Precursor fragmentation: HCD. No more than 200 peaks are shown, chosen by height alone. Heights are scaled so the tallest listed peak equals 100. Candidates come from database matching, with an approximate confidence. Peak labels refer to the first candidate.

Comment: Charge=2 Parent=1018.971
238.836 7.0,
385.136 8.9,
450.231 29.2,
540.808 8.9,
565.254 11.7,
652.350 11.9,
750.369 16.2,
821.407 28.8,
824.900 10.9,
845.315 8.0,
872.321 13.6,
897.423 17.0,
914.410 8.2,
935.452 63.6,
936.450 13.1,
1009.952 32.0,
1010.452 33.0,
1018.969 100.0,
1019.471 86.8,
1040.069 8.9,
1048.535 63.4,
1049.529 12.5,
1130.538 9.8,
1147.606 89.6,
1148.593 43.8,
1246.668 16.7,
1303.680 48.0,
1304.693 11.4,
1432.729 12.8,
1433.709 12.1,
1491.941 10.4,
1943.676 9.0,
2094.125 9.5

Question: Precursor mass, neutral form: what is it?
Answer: The calculation (m/z − 1.00728) × 2 returns 2035.927 Da.

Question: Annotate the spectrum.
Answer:
450.231	y4
565.254	y5
750.369	y7
821.407	y8
935.452	y9
1048.535	y10
1147.606	y11
1246.668	y12
1303.680	y13
652.350	y13++
1432.729	y14
824.900	y16++
872.321	b9-H2O
1009.952	prec-H2O++
1018.969	prec++
936.450	y9 13C
1010.452	prec-H2O++ 13C
1019.471	prec++ 13C
1049.529	y10 13C
1304.693	y13 13C

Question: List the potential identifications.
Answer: EDGSSEEGVVINAGKDSTSR, 99%

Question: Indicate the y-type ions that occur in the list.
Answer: y4, y5, y7, y8, y9, y10, y11, y12, y13, y14 and y16.

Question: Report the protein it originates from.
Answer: Protein MENT (MENT, Q9BUN1), residues 103 to 122.

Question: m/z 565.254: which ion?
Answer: It is y5 at m/z 565.254: the last 5 residues (DSTSR), charge 1+.